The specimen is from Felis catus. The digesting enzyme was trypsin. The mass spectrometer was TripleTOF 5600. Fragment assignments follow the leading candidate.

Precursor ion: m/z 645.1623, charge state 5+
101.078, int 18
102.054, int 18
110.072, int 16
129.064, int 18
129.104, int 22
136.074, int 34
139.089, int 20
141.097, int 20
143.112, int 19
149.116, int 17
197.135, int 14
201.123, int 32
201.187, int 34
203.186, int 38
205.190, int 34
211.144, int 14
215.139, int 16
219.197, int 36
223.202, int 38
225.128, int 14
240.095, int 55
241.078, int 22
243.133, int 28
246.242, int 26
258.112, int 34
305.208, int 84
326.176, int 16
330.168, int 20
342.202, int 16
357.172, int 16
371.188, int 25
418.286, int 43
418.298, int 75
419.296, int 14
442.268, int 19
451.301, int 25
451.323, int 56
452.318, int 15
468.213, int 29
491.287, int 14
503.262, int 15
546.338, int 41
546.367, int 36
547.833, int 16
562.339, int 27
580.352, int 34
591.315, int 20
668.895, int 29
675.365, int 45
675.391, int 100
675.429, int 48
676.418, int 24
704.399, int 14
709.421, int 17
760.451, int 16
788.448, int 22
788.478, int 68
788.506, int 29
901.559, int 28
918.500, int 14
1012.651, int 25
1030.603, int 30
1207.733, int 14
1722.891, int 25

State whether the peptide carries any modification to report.
Yes, the peptide bears an iTRAQ 8-plex tag on the N-terminus, an iTRAQ 8-plex tag on K17 and an iTRAQ 8-plex tag on K19.

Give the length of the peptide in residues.
Length: 19 residues.

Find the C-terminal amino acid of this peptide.
Lysine (K)

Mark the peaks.
102.054: Imm-E
136.074: Imm-Y
305.208: tag ion
342.202: LDI internal
357.172: QLD internal
371.188: QEI internal
418.298: b1+
451.323: y1+
562.339: y2-H2O+
580.352: y2+
675.391: b3+
788.478: b4+
901.559: b5+
918.500: y10++
1012.651: y3+
1030.603: b6+
1722.891: y9+

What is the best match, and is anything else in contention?
[+304.2054]-IQEIIEQLDITTSEYEK[+304.2054]EK[+304.2054] (99%)

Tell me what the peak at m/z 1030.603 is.
m/z 1030.603 is b6+: the first 6 residues (IQEIIE), charge 1+.

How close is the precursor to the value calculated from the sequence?
m/z calculated: 645.1642. Resulting error: -3.0 ppm.

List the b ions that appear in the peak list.
b1, b3, b4, b5 and b6.